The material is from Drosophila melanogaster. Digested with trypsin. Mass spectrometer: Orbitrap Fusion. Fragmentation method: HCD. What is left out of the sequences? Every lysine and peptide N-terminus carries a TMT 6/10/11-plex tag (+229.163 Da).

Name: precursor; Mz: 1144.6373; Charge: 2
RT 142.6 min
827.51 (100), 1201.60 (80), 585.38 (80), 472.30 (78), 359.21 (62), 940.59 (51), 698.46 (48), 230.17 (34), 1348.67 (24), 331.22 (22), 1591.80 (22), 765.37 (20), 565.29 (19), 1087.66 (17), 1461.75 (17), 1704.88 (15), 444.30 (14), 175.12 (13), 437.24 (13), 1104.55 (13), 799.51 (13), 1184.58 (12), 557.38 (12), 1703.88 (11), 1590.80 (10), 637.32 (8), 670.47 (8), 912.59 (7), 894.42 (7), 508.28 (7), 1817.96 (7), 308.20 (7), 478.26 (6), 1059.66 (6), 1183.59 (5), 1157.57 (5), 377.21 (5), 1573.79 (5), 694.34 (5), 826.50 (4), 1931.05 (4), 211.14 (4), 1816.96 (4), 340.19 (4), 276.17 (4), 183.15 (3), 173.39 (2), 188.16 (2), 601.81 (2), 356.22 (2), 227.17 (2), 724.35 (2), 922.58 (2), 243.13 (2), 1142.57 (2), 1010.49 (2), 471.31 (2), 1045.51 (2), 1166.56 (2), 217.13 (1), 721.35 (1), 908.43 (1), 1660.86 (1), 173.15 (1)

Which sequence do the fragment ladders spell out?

The 2+ precursor at m/z 1144.6373 corresponds to a neutral mass of 2287.260 Da.

Reading from the C-terminal end, the y series starts at water plus a proton (19.018):
y1 175.12: +156.10 = R
y2 276.17: +101.05 = T
y3 377.21: +101.04 = T
y4 478.26: +101.05 = T
y5 565.29: +87.03 = S
y6 694.34: +129.05 = E
y7 765.37: +71.03 = A
y8 894.42: +129.05 = E
y10 1104.55: +210.13 = a gap that could be L/I + P
y11 1201.60: +97.05 = P
y12 1348.67: +147.07 = F
y13 1461.75: +113.08 = L/I
y14 1590.80: +129.05 = E
y15 1703.88: +113.08 = L/I
y16 1816.96: +113.08 = L/I
Beyond the last y ion, up to the whole peptide (MH+): 471.31 = a gap that could be E + L/I, after taking off the terminal +229.16

b series, reading in from the N-terminus, initial value a proton (1.007):
b1 359.21: +358.20 = E with the terminal +229.16
b2 472.30: +113.09 = L/I
b3 585.38: +113.08 = L/I
b4 698.46: +113.08 = L/I
b5 827.51: +129.05 = E
b6 940.59: +113.08 = L/I
b7 1087.66: +147.07 = F

The steps fix ELLLELFP[210.13]EAESTTTR, where a mass stands for residues that they leave open. L is written for L/I.

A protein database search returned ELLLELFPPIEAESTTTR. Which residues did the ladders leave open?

- PI: calculated 210.137, observed 210.13
Whole peptide: calculated 2287.251 Da, measured 2287.260.

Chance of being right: 0.90
Ion assignments: 175.12: y1+, 276.17: y2+, 377.21: y3+, 478.26: y4+, 565.29: y5+, 694.34: y6+, 765.37: y7+, 894.42: y8+, 1104.55: y10+, 1201.60: y11+, 1348.67: y12+, 1461.75: y13+, 1590.80: y14+, 1703.88: y15+, 1816.96: y16+, 359.21: b1+, 472.30: b2+, 585.38: b3+, 698.46: b4+, 827.51: b5+, 940.59: b6+, 1087.66: b7+, 1183.59: y11-H2O+, 1184.58: y11-NH3+, 922.58: b6-H2O+, 331.22: a1+, 444.30: a2+, 557.38: a3+, 670.47: a4+, 799.51: a5+, 912.59: a6+, 1059.66: a7+, 183.15: internal PI-CO, 211.14: internal PI, 227.17: internal LL, 243.13: internal LE, 308.20: internal PPI, 340.19: internal PIE, 356.22: internal LLE, 437.24: internal PPIE, 508.28: internal PPIEA, 637.32: internal PPIEAE, 230.17: tag ion, 1704.88: y15+ isotope, 1817.96: y16+ isotope